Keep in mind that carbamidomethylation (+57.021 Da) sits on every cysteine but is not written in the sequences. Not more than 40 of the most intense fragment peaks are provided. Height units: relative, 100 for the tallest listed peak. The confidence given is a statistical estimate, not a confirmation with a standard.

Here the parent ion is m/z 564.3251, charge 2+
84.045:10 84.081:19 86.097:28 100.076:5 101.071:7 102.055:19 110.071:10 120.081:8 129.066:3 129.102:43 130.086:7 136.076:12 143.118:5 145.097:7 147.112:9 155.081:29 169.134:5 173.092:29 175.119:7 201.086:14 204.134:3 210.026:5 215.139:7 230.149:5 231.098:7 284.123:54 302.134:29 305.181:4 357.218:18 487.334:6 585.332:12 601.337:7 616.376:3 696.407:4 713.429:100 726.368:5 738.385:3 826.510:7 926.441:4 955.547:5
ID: no peptide assigned
Precursor neutral mass: 1126.636 Da

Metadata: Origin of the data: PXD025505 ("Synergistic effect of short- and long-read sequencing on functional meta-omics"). Conditions of this sample: organism: human gut metagenome; material: feces; clinical group: healthy; extract: protein fraction from sequential DNA/RNA/protein extraction, in-gel tryptic digest. The proteins had been digested by trypsin. Run on Q Exactive HF.